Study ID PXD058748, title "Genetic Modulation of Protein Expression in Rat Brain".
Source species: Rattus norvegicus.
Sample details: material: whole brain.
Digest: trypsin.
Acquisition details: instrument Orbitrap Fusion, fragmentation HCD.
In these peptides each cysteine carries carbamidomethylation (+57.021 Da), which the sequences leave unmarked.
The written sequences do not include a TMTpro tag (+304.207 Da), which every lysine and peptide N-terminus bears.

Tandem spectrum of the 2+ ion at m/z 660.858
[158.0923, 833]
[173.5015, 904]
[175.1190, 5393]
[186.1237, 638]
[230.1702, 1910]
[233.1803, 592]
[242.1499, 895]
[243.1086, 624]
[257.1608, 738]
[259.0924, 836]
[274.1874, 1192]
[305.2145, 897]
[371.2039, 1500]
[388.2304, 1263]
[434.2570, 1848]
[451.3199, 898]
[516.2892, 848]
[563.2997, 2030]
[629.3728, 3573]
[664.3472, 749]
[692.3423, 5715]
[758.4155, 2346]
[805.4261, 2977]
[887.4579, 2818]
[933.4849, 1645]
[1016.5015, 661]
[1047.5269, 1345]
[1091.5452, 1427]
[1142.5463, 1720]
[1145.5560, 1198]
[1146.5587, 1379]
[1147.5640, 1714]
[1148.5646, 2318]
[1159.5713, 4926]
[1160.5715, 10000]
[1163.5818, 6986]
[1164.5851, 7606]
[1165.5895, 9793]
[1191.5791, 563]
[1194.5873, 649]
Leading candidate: EEELQNVR (0.99)
Modified residues: only the fixed ones | Protein match: GRIP1-associated protein 1 (Gripap1, Q9JHZ4) | Residues: 558-565 | Neutral mass: 1319.701 Da | Order not fixed by the main ion series: none
Assigned peaks:
| m/z | ion |
|---|---|
| 175.1190 | y1 |
| 274.1874 | y2 |
| 388.2304 | y3 |
| 516.2892 | y4 |
| 629.3728 | y5 |
| 758.4155 | y6 |
| 887.4579 | y7 |
| 434.2570 | b1 |
| 563.2997 | b2 |
| 692.3423 | b3 |
| 805.4261 | b4 |
| 933.4849 | b5 |
| 1047.5269 | b6 |
| 158.0923 | y1-17 |
| 257.1608 | y2-17 |
| 371.2039 | y3-17 |
| 664.3472 | a3 |
| 305.2145 | intact tag |